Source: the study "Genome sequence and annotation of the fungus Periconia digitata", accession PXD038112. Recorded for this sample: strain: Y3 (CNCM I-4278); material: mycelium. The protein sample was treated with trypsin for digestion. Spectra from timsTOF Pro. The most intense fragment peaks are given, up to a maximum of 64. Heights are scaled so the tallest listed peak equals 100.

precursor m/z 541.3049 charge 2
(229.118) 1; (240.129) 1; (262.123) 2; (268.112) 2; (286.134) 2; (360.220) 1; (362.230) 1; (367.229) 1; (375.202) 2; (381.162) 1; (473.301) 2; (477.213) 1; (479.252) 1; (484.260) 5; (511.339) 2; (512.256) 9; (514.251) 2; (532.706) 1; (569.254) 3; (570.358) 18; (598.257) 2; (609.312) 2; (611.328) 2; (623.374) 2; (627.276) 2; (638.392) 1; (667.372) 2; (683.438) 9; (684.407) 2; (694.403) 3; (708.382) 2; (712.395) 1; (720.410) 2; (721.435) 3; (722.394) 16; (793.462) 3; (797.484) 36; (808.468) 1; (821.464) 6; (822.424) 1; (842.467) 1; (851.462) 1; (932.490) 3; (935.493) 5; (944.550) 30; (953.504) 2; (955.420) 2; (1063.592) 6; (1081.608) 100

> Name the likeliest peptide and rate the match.
HFNLPIVGGK
ID confidence: 99%
Other candidates: none close

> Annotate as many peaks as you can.
| m/z | ion |
|---|---|
| 360.220 | y(4) |
| 367.229 | internal PIVG |
| 375.202 | internal FNL |
| 381.162 | b(3)-H2O |
| 473.301 | y(5) |
| 484.260 | a(4) |
| 512.256 | b(4) |
| 570.358 | y(6) |
| 609.312 | b(5) |
| 683.438 | y(7) |
| 694.403 | a(6) |
| 722.394 | b(6) |
| 793.462 | a(7) |
| 797.484 | y(8) |
| 821.464 | b(7) |
| 935.493 | b(9) |
| 944.550 | y(9) |
| 1081.608 | p |

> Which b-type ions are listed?
b4, b5, b6, b7 and b9.

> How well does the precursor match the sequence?
-11.8 ppm, based on a calculated m/z of 541.3113.

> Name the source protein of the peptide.
hydroxyacylglutathione hydrolase (PDIGIT_LOCUS14263, A0A9W4XRM1), residues 129 to 138.